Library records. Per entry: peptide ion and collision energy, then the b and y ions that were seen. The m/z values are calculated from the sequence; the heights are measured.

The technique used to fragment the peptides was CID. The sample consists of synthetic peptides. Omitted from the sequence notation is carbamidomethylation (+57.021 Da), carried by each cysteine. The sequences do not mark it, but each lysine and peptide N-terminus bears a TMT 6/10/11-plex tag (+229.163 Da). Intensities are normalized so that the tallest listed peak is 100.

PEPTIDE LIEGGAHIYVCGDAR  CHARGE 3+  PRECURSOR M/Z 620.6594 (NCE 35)
- 175.1190 | 1 y1
- 246.1561 | 28 y2
- 343.2543 | 2 b1
- 418.2045 | 3 y4
- 420.6871 | 2 y7^2+
- 454.2636 | 66 b7^2+
- 456.3383 | 2 b2
- 477.2291 | 2 y8^2+
- 510.8056 | 29 b8^2+
- 545.7585 | 21 y9^2+
- 578.2351 | 15 y5
- 581.2771 | 4 y10^2+
- 585.3809 | 15 b3
- 592.3373 | 30 b9^2+
- 609.7878 | 9 y11^2+
- 638.2986 | 8 y12^2+
- 642.4024 | 17 b4
- 677.3035 | 17 y6
- 699.4238 | 5 b5
- 702.8199 | 2 y13^2+
- 721.8868 | 5 b11^2+
- 750.3975 | 6 b12^2+
- 759.3619 | 5 y14^2+
- 770.4610 | 30 b6
- 807.9110 | 100 b13^2+
- 840.3669 | 42 y7
- 843.4296 | 8 b14^2+
- 907.5199 | 6 b7
- 953.4509 | 13 y8
- 1020.6039 | 4 b8

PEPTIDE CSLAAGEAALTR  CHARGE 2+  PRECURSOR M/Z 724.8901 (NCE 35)
- 276.1666 | 2 y2
- 389.2507 | 8 y3
- 390.2009 | 42 b1
- 460.2878 | 12 y4
- 477.2329 | 26 b2
- 486.7773 | 4 y10^2+
- 530.2933 | 5 y11^2+
- 531.3250 | 100 y5
- 590.3170 | 50 b3
- 660.3675 | 10 y6
- 661.3541 | 81 b4
- 717.3890 | 30 y7
- 732.3912 | 33 b5
- 788.4261 | 48 y8
- 789.4127 | 28 b6
- 859.4632 | 64 y9
- 918.4553 | 78 b7
- 972.5472 | 33 y10
- 989.4924 | 29 b8
- 1059.5793 | 73 y11
- 1060.5294 | 63 b9
- 1173.6135 | 26 b10
- 1274.6613 | 19 b11

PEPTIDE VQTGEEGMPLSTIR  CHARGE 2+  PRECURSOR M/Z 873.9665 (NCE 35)
- 288.2030 | 3 y2
- 329.2386 | 39 b1
- 389.2507 | 3 y3
- 457.2972 | 38 b2
- 476.2827 | 10 y4
- 558.3448 | 19 b3
- 589.3668 | 2 y5
- 615.3663 | 10 b4
- 645.8215 | 4 y12^2+
- 686.4196 | 56 y6
- 709.8508 | 5 y13^2+
- 744.4089 | 61 b5
- 817.4600 | 9 y7
- 874.4815 | 2 y8
- 930.4730 | 37 b7
- 1003.5241 | 44 y9
- 1061.5134 | 100 b8
- 1132.5667 | 11 y10
- 1158.5663 | 3 b9
- 1189.5881 | 43 y11
- 1271.6503 | 21 b10
- 1290.6359 | 48 y12
- 1358.6824 | 8 b11
- 1418.6945 | 55 y13
- 1459.7300 | 5 b12
- 1572.8141 | 17 b13

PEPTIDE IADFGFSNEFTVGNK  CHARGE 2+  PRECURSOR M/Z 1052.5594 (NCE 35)
- 343.2543 | 16 b1
- 376.2757 | 26 y1
- 414.2914 | 14 b2
- 490.3187 | 9 y2
- 529.3184 | 100 b3
- 547.3401 | 40 y3
- 569.3087 | 2 y8^2+
- 646.4086 | 16 y4
- 676.3867 | 14 b4
- 686.3589 | 2 y10^2+
- 733.4082 | 17 b5
- 747.4562 | 26 y5
- 788.4039 | 2 y12^2+
- 845.9174 | 3 y13^2+
- 880.4766 | 29 b6
- 881.4359 | 7 y14^2+
- 894.5247 | 28 y6
- 967.5087 | 12 b7
- 1023.5672 | 36 y7
- 1081.5516 | 12 b8
- 1137.6101 | 10 y8
- 1210.5941 | 22 b9
- 1224.6422 | 21 y9
- 1357.6626 | 10 b10
- 1371.7106 | 12 y10
- 1428.7321 | 24 y11
- 1458.7102 | 9 b11
- 1557.7787 | 14 b12
- 1575.8004 | 53 y12
- 1614.8002 | 7 b13
- 1690.8274 | 9 y13
- 1728.8430 | 7 b14
- 1761.8645 | 17 y14

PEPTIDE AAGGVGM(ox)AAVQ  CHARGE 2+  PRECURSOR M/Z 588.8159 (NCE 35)
- 246.1448 | 20 y2
- 301.2073 | 4 b1
- 317.1819 | 4 y3
- 372.2444 | 5 b2
- 388.2191 | 5 y4
- 429.2659 | 2 b3
- 486.2874 | 9 b4
- 535.2545 | 7 y5
- 642.3773 | 4 b6
- 748.3658 | 4 y8
- 789.4127 | 11 b7
- 805.3873 | 9 y9
- 860.4498 | 11 b8
- 876.4244 | 4 y10
- 931.4869 | 51 b9
- 1030.5553 | 100 b10

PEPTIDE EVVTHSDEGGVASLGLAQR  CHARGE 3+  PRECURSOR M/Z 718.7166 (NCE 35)
- 272.6637 | 2 y5^2+
- 303.1775 | 5 y2
- 359.2128 | 5 b1
- 374.2146 | 8 y3
- 398.2318 | 15 b5^2+
- 441.7478 | 15 b6^2+
- 457.7745 | 2 y9^2+
- 458.2812 | 6 b2
- 486.2853 | 2 y10^2+
- 487.2987 | 10 y4
- 499.2612 | 51 b7^2+
- 514.7960 | 3 y11^2+
- 544.3202 | 45 y5
- 557.3496 | 17 b3
- 563.7825 | 49 b8^2+
- 579.3173 | 3 y12^2+
- 592.2933 | 29 b9^2+
- 620.8040 | 100 b10^2+
- 636.8307 | 4 y13^2+
- 657.4042 | 41 y6
- 658.3973 | 25 b4
- 670.3382 | 99 b11^2+
- 680.3468 | 7 y14^2+
- 705.8568 | 35 b12^2+
- 744.4363 | 35 y7
- 749.3727 | 14 b13^2+
- 795.4562 | 6 b5
- 799.4001 | 3 y16^2+
- 805.9148 | 12 b14^2+
- 815.4734 | 79 y8
- 834.4255 | 14 b15^2+
- 848.9343 | 2 y17^2+
- 882.4882 | 2 b6
- 890.9676 | 14 b16^2+
- 898.4685 | 2 y18^2+
- 914.5418 | 8 y9
- 926.4861 | 3 b17^2+
- 971.5632 | 15 y10
- 990.5154 | 14 b18^2+
- 997.5152 | 3 b7
- 1028.5847 | 25 y11
- 1126.5577 | 2 b8
- 1157.6273 | 11 y12
- 1272.6543 | 3 y13
- 1359.6863 | 5 y14

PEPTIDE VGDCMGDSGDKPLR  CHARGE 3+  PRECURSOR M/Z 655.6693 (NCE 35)
- 288.2030 | 2 y2
- 329.2386 | 2 b1
- 371.7605 | 71 y4^2+
- 385.2558 | 6 y3
- 386.2601 | 2 b2
- 429.2740 | 1 y5^2+
- 457.7847 | 2 y6^2+
- 501.2870 | 100 b3
- 558.8141 | 3 y8^2+
- 587.3249 | 3 y9^2+
- 661.3177 | 2 b4
- 732.8605 | 21 y11^2+
- 742.5137 | 4 y4
- 790.8761 | 16 b11^2+
- 792.3582 | 5 b5
- 818.8846 | 9 y13^2+
- 839.4025 | 2 b12^2+
- 849.3796 | 2 b6
- 895.9445 | 9 b13^2+
- 964.4066 | 33 b7
- 1001.5941 | 2 y7
- 1051.4386 | 1 b8
- 1223.4871 | 15 b10

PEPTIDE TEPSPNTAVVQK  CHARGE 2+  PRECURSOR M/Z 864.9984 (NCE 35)
- 331.2179 | 15 b1
- 376.2757 | 17 y1
- 460.2605 | 68 b2
- 504.3343 | 27 y2
- 543.3295 | 3 y8^2+
- 557.3132 | 3 b3
- 603.4027 | 36 y3
- 635.3718 | 5 y10^2+
- 644.3453 | 25 b4
- 699.8931 | 2 y11^2+
- 702.4711 | 18 y4
- 773.5082 | 15 y5
- 874.5559 | 14 y6
- 956.4886 | 4 b7
- 988.5989 | 2 y7
- 1027.5258 | 14 b8
- 1085.6516 | 38 y8
- 1126.5941 | 27 b9
- 1172.6836 | 6 y9
- 1225.6626 | 18 b10
- 1269.7365 | 100 y10
- 1353.7212 | 11 b11
- 1398.7791 | 8 y11

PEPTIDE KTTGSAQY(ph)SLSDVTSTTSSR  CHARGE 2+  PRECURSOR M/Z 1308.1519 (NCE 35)
- 450.2307 | 3 y4
- 551.2784 | 3 y5
- 587.4281 | 28 b1
- 620.8044 | 2 y12^2+
- 638.3104 | 12 y6
- 688.4758 | 7 b2
- 739.3581 | 17 y7
- 789.5234 | 7 b3
- 838.4265 | 100 y8
- 846.5449 | 8 b4
- 889.4423 | 2 b12^2+
- 933.5770 | 10 b5
- 938.9765 | 3 b13^2+
- 953.4534 | 11 y9
- 964.4177 | 2 y18^2+
- 989.5004 | 2 b14^2+
- 1004.6141 | 10 b6
- 1014.9415 | 1 y19^2+
- 1040.4855 | 15 y10
- 1083.5402 | 1 b16^2+
- 1132.6726 | 14 b7
- 1134.0641 | 6 b17^2+
- 1153.5696 | 8 y11
- 1177.5801 | 2 b18^2+
- 1221.0961 | 14 b19^2+
- 1240.6016 | 44 y12
- 1375.7023 | 7 b8
- 1462.7344 | 2 b9
- 1483.6312 | 7 y13
- 1575.8184 | 8 b10
- 1662.8505 | 2 b11
- 1682.7269 | 6 y15
- 1769.7589 | 4 y16
- 1777.8773 | 52 b12
- 1826.7804 | 6 y17
- 1876.9458 | 11 b13
- 1927.8281 | 6 y18
- 1977.9934 | 2 b14

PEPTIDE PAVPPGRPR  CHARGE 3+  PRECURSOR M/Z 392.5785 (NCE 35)
- 175.1190 | 19 y1
- 214.6400 | 3 y3^2+
- 243.1508 | 6 y4^2+
- 272.1717 | 9 y2
- 291.6772 | 14 y5^2+
- 327.2230 | 8 b1
- 340.2036 | 100 y6^2+
- 398.2601 | 32 b2
- 425.2563 | 7 y8^2+
- 428.2728 | 6 y3
- 452.7820 | 14 b7^2+
- 485.2943 | 13 y4
- 497.3285 | 90 b3
- 501.3083 | 17 b8^2+
- 582.3470 | 32 y5
- 679.3998 | 18 y6

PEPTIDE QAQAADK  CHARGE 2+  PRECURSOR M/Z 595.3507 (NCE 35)
- 358.2288 | 26 b1
- 376.2757 | 100 y1
- 381.2214 | 7 y5^2+
- 416.7399 | 5 y6^2+
- 429.2659 | 19 b2
- 491.3027 | 8 y2
- 557.3245 | 34 b3
- 562.3398 | 24 y3
- 628.3616 | 13 b4
- 633.3769 | 21 y4
- 699.3987 | 9 b5
- 761.4355 | 11 y5
- 814.4257 | 87 b6
- 832.4726 | 45 y6